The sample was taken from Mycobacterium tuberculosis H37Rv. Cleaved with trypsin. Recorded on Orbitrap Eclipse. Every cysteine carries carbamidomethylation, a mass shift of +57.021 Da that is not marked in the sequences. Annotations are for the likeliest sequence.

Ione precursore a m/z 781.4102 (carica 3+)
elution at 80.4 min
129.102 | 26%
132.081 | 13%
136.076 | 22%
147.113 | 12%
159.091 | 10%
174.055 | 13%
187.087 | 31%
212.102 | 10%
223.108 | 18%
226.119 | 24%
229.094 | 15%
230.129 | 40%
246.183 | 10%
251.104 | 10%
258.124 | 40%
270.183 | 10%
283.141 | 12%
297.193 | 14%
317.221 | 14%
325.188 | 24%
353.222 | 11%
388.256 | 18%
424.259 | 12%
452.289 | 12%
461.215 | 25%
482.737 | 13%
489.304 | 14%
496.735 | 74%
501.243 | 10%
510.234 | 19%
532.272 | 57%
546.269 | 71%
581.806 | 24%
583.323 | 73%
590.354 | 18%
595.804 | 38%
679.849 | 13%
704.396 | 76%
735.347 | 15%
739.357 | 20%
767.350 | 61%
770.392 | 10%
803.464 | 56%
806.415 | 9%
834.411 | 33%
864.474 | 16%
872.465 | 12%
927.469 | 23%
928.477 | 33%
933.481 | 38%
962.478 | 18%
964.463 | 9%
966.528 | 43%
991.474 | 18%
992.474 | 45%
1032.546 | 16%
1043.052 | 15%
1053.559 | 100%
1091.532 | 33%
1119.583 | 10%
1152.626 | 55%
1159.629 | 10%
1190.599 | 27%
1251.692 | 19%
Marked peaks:
ion	m/z
y1 +K	147.113
y2 +V	246.183
y3 +A	317.221
y4 +A	388.256
y5 +T	489.304
y6 +T	590.354
y7 +N	704.396
y8 +V	803.464
y9 +Y	966.528
y10 +S	1053.559
y11 +V	1152.626
y12 +V	1251.692
y20++	1043.052
b2 +AW	258.124
b4 +KD	501.243
b6 +EH	767.350
b8++ +PG	461.215
b9++ +A	496.735
b10 +V	1091.532
b10++	546.269
b11 +V	1190.599
b11++	595.804
b14++ +VSY	770.392
b17++ +VNT	927.469
y1-H2O	129.102
b13-H2O++	679.849
a2	230.129
a6	739.357
internal SY-CO	223.108
internal PGA	226.119
internal SY	251.104
internal AVV	270.183
internal PGAV	325.188
internal PGAVV	424.259
internal KDEH	510.234
imm Y	136.076
imm W	159.091
Proposed peptide: AWKDEHPGAVVVSYVNTTAAVK
Reliability: 0.99
Competing matches: none in contention
Elemental formula: C106H164N28O32 | Precursor mass error: +0.9 ppm | Explained intensity: 66% | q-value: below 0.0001 | Protein: Quinolinate synthase (nadA, P9WJK1) | Residues: 127-148 | Protein's organism: Mycobacterium tuberculosis | Measured neutral mass: 2341.209 Da | Residues the ladder does not order: A1-W2, K3-D4, E5-H6, P7-G8